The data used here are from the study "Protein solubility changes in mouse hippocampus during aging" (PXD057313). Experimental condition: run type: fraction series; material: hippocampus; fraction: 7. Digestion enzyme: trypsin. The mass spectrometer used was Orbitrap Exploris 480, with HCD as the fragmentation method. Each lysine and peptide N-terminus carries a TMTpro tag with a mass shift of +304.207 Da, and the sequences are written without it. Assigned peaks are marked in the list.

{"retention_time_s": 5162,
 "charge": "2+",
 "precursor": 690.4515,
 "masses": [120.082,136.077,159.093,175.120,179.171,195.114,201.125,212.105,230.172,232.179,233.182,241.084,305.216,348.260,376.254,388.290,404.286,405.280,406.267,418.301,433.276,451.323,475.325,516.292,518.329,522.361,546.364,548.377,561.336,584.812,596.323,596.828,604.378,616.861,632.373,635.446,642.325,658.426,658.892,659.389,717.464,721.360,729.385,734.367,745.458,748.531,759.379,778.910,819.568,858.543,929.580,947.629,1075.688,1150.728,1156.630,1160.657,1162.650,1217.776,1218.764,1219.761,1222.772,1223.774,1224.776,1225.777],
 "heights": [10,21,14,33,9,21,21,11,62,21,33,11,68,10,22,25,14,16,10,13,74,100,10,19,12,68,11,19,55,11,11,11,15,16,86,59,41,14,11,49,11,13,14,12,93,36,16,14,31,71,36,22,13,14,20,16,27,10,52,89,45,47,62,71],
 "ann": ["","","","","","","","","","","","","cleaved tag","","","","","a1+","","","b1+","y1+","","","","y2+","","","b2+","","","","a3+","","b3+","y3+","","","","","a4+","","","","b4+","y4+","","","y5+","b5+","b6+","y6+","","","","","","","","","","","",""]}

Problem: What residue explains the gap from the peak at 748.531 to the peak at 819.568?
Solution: A gap of 71.037 fits alanine (A), residue mass 71.037.

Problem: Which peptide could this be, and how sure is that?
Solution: QQALLAK
Estimated confidence: very high

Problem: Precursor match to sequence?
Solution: The expected m/z is 690.4469, making the error +6.6 ppm.

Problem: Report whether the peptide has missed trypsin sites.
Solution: No, none.

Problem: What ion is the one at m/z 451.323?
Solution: m/z 451.323: y1+, the last residue (K), charge 1+.